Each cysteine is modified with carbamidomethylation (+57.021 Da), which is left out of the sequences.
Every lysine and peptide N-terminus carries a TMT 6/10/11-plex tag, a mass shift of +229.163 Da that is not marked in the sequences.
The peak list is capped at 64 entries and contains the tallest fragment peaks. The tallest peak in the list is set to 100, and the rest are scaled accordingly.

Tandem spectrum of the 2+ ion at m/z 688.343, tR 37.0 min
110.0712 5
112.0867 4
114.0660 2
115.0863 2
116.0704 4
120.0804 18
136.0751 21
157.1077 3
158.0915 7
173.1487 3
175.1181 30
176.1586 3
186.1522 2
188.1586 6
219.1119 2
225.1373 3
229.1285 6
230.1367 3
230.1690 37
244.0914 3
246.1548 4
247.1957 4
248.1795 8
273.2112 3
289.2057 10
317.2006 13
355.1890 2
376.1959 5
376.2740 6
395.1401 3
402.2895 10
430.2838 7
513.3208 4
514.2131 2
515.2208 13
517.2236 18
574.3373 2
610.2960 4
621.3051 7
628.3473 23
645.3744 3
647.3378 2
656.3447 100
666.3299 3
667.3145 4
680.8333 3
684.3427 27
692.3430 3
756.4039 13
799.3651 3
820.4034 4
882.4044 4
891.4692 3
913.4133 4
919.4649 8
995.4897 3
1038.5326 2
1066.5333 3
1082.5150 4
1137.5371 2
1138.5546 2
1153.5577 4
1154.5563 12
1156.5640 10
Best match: SLM[+15.9949]DQYFAR
Probability correct: 99%
Other contenders: none found
Chemical formula: C58[13C]4H95N14[15N]O18S
Theoretical neutral mass: 1374.6805 Da
Matched intensity: 70%
Cleavages seen: 7 of 8
Observed mass: 1374.671 Da
Order taken from the database: Y6-F7
Interpreted peaks: 175.1181 -> y1, 246.1548 -> y2, 684.3427 -> y5, 799.3651 -> y6, 317.2006 -> b1, 430.2838 -> b2, 692.3430 -> b4, 820.4034 -> b5, 157.1077 -> y1-H2O, 158.0915 -> y1-NH3, 229.1285 -> y2-NH3, 376.1959 -> y3-NH3, 667.3145 -> y5-NH3, 882.4044 -> y7-CH4SO, 995.4897 -> y8-CH4SO, 513.3208 -> b3-CH4SO, 628.3473 -> b4-CH4SO, 756.4039 -> b5-CH4SO, 919.4649 -> b6-CH4SO, 1066.5333 -> b7-CH4SO, 289.2057 -> a1, 402.2895 -> a2, 656.3447 -> parent-CH4SO++, 112.0867 -> imm(R-NH3), 120.0804 -> imm(F), 136.0751 -> imm(Y), 230.1690 -> tag ion

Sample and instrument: Sample from Mus musculus. Sample details: material: CD4+ T cell blasts; extract: streptavidin affinity purification; mixed: p110δ-AviTag vs control pull-down, unstimulated vs TCR-stimulated. The proteins were cleaved with trypsin. MS2 spectra: HCD, acquired on Q Exactive Plus.